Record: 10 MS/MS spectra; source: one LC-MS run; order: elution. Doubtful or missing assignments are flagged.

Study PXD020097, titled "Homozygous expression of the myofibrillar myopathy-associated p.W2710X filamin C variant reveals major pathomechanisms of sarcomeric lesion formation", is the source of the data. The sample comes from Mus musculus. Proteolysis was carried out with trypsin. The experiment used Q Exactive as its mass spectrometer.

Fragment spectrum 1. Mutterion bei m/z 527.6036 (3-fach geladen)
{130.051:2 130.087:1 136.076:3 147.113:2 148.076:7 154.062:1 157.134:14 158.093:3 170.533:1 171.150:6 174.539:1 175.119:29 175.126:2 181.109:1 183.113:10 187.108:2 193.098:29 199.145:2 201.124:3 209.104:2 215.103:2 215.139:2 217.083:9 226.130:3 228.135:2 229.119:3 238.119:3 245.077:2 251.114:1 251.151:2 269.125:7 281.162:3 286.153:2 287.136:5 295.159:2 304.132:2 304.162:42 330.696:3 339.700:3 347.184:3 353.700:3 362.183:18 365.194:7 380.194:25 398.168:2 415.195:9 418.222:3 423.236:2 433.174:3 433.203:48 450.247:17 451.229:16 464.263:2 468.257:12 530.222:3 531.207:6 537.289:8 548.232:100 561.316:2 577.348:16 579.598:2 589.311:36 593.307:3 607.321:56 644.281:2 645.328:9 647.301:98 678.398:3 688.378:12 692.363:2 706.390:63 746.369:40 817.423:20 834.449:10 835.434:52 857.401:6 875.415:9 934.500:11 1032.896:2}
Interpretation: ELHAK[Formyl]VEVVDEER (0.90)
Molecular formula: C67H109N19O25
What each peak is:
- 158.093: y1-NH3
- 171.150: VV-CO internal
- 175.119: y1
- 181.109: HA-CO internal
- 187.108: VD-CO internal
- 199.145: VV internal
- 201.124: VE-CO internal
- 209.104: HA internal
- 215.103: VD internal
- 215.139: a2
- 217.083: DE-CO internal
- 228.135: AK[Formyl] internal
- 229.119: VE internal
- 245.077: DE internal
- 251.151: LH internal
- 286.153: y2-H2O
- 287.136: y2-NH3
- 295.159: b5-H2O++
- 304.162: y2
- 353.700: b6++
- 362.183: b3-H2O
- 365.194: HAK[Formyl] internal
- 380.194: b3
- 415.195: y3-H2O
- 418.222: b7++
- 423.236: a4
- 433.203: y3
- 451.229: b4
- 464.263: HAK[Formyl]V internal
- 530.222: y4-H2O
- 531.207: y4-NH3
- 548.232: y4
- 589.311: b5-H2O
- 607.321: b5
- 647.301: y5
- 678.398: a6
- 688.378: b6-H2O
- 706.390: b6
- 746.369: y6
- 817.423: b7-H2O
- 835.434: b7
- 857.401: y7-H2O
- 875.415: y7
- 934.500: b8

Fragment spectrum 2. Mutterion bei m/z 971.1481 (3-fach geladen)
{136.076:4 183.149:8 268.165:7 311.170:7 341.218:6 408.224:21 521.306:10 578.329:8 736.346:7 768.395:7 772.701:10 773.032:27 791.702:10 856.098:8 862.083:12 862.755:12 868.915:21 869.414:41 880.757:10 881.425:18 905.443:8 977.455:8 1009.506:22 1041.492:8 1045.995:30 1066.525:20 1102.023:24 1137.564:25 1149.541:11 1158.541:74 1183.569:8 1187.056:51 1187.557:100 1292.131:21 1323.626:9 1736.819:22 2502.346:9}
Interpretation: GLTGPIGP[Oxidation]P[Oxidation]GPAGAP[Oxidation]GDKGEAGPSGPP[Oxidation]GPTGAR (0.30); or something else (0.70)
What each peak is:
- 268.165: GPI internal
- 311.170: b4-H2O
- 408.224: b5-H2O
- 521.306: b6-H2O
- 578.329: b7-H2O
- 768.395: y8
- 868.915: y19++
- 869.414: y19++ 13C
- 880.757: y30+++
- 1009.506: y11
- 1066.525: y12
- 1102.023: y25++
- 1137.564: y13
- 1149.541: y26-H2O++
- 1158.541: y26++
- 1187.056: y27++
- 1187.557: y27++ 13C
- 1292.131: y29++
- 1323.626: y15
- 1736.819: y19

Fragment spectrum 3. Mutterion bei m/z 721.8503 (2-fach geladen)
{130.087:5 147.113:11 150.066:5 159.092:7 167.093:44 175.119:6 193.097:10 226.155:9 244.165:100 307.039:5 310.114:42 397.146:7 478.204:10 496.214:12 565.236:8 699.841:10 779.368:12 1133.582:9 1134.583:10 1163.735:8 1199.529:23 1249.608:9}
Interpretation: [Carbamidomethyl]-HDSVSLTWTDPK (0.30); or H[Carbamidomethyl]DSVSLTWTDPK (0.05); or something else (0.65)
Localization is not certain.
What each peak is for the leading candidate:
- 130.087: y1-NH3
- 147.113: y1
- 159.092: immonium W
- 167.093: a1
- 226.155: y2-H2O
- 244.165: y2
- 310.114: b2
- 397.146: b3
- 478.204: b4-H2O
- 496.214: b4
- 565.236: b5-H2O
- 779.368: b7-H2O
- 1133.582: y10
- 1134.583: y10 13C
- 1199.529: b10

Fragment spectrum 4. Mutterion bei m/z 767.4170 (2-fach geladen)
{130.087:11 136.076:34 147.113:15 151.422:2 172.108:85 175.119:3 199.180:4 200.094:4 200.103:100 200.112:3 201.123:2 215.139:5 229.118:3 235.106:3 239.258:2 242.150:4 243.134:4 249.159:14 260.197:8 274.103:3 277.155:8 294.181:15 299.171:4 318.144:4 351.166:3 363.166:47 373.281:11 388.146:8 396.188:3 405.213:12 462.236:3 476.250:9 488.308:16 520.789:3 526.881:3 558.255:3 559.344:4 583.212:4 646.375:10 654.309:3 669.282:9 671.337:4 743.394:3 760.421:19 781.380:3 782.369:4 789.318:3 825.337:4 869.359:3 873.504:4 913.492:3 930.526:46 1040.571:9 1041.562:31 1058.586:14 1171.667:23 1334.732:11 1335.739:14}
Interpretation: [Carbamidomethyl]-AAYLQGLNSADLLK (0.75); or something else (0.25)
What each peak is:
- 130.087: y1-NH3
- 136.076: immonium Y
- 147.113: y1
- 172.108: a2
- 200.103: b2
- 201.123: DL-CO internal
- 229.118: DL internal
- 235.106: AY internal
- 242.150: LQ internal
- 249.159: YL-CO internal
- 260.197: y2
- 274.103: SAD internal
- 277.155: YL internal
- 299.171: LQG internal
- 363.166: b3
- 373.281: y3
- 388.146: NSAD internal
- 405.213: YLQ internal
- 462.236: YLQG internal
- 476.250: b4
- 488.308: y4
- 520.789: y10-H2O++
- 559.344: y5
- 646.375: y6
- 743.394: y7-NH3
- 760.421: y7
- 873.504: y8
- 913.492: y9-NH3
- 930.526: y9
- 1040.571: y10-H2O
- 1041.562: y10-NH3
- 1058.586: y10
- 1171.667: y11
- 1334.732: y12
- 1335.739: y12 13C

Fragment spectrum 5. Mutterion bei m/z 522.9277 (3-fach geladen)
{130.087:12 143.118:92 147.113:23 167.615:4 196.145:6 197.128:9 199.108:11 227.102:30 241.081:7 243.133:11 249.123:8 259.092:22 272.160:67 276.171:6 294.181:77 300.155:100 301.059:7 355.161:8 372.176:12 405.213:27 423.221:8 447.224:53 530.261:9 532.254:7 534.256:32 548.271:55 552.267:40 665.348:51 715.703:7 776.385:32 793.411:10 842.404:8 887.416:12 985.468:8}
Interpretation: [Carbamidomethyl]-IEFTPEQIEEFK (0.75); or something else (0.25)
What each peak is:
- 130.087: y1-NH3
- 143.118: a1
- 147.113: y1
- 199.108: TP internal
- 227.102: PE internal
- 241.081: EE-H2O internal
- 243.133: IE internal
- 249.123: FT internal
- 259.092: EE internal
- 272.160: a2
- 276.171: y2-H2O
- 294.181: y2
- 300.155: b2
- 355.161: PEQ internal
- 372.176: IEE internal
- 405.213: y3-H2O
- 423.221: y3
- 447.224: b3
- 530.261: b4-H2O
- 534.256: y4-H2O
- 548.271: b4
- 552.267: y4
- 665.348: y5
- 776.385: y6-NH3
- 793.411: y6

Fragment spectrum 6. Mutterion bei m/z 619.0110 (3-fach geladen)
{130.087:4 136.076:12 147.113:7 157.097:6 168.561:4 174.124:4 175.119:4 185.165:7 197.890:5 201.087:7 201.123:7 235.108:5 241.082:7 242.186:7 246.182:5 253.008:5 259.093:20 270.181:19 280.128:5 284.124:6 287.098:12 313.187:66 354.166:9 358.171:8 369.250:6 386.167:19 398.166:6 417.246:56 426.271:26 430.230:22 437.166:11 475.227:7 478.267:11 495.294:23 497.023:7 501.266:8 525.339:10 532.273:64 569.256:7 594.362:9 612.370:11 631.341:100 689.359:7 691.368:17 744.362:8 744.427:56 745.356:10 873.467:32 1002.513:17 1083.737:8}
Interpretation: GVK[Formyl]LVSIGAEEIVDGNVK (0.90)
Molecular formula: C81H139N21O28
What each peak is:
- 130.087: y1-NH3
- 147.113: y1
- 157.097: b2
- 201.087: AE internal
- 201.123: SI internal
- 241.082: EE-H2O internal
- 242.186: K[Formyl]L-CO internal
- 246.182: y2
- 259.093: EE internal
- 270.181: K[Formyl]L internal
- 287.098: DGN internal
- 313.187: b3
- 369.250: VK[Formyl]L internal
- 386.167: VDGN internal
- 417.246: y4
- 426.271: b4
- 525.339: b5
- 532.273: y5
- 594.362: b6-H2O
- 612.370: b6
- 631.341: y6
- 744.427: y7
- 873.467: y8
- 1002.513: y9

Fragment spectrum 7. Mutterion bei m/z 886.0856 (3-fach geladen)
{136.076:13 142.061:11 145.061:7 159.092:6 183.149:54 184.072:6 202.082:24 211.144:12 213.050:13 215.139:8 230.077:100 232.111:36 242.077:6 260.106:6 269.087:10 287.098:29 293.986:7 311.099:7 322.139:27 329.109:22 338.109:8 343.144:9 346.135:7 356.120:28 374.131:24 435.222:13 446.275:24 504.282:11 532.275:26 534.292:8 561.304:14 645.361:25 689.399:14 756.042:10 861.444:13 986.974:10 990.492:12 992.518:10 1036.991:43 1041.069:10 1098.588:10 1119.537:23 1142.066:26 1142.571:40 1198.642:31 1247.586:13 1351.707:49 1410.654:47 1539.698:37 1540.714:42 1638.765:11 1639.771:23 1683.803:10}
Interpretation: [Carbamidomethyl]-DGGSPITGYLVEYQEEGDKDWIK (0.65); or D[Carbamidomethyl]GGSPITGYLVEYQEEGDKDWIK (0.05); or something else (0.30)
Localization is not certain.
What each peak is for the leading candidate:
- 136.076: immonium Y
- 145.061: a1
- 159.092: immonium W
- 183.149: PI-CO internal
- 202.082: a2
- 211.144: PI internal
- 215.139: IT internal
- 230.077: b2
- 269.087: b3-H2O
- 287.098: b3
- 322.139: TGY internal
- 346.135: a4
- 356.120: b4-H2O
- 374.131: b4
- 435.222: ITGY internal
- 446.275: y3
- 532.275: PITGY internal
- 561.304: y4
- 645.361: PITGYL internal
- 689.399: y5
- 861.444: y7
- 990.492: y8
- 1036.991: y17++
- 1119.537: y9
- 1142.066: y19++
- 1142.571: y19++ 13C
- 1247.586: y10
- 1410.654: y11
- 1539.698: y12
- 1540.714: y12 13C
- 1638.765: y13

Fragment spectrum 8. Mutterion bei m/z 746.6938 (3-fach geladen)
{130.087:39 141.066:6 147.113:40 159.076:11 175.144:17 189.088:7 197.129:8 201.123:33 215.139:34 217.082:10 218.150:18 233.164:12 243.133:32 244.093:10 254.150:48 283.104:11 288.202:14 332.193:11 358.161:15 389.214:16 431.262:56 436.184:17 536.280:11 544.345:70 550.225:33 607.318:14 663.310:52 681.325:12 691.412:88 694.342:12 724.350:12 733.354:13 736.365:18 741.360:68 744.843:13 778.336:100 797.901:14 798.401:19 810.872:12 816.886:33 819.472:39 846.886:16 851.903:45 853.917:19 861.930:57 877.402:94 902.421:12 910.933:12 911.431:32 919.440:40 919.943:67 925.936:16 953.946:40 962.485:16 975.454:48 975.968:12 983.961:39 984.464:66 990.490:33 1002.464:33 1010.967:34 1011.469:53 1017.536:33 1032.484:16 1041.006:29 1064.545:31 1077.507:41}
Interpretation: not identified

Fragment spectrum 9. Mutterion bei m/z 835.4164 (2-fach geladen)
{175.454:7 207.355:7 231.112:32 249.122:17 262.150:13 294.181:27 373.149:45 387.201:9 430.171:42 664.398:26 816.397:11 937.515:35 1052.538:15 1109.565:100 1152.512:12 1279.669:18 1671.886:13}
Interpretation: EFNGLGDC[Carbamidomethyl]LTK[Formyl]IFK (0.35); or something else (0.65)
What each peak is:
- 249.122: a2
- 294.181: y2
- 373.149: b3-H2O
- 430.171: b4-H2O
- 664.398: y5
- 937.515: y7
- 1052.538: y8
- 1109.565: y9
- 1279.669: y11

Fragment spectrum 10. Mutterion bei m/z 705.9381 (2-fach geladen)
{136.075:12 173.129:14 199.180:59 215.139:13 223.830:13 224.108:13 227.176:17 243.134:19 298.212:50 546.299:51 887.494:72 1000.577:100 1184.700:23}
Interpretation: LIALLEVLSQK[Formyl]R (0.40); or something else (0.60)
What each peak is:
- 199.180: a2
- 215.139: LE-CO internal
- 227.176: b2
- 243.134: LE internal
- 298.212: b3
- 546.299: y4
- 887.494: y7
- 1000.577: y8
- 1184.700: y10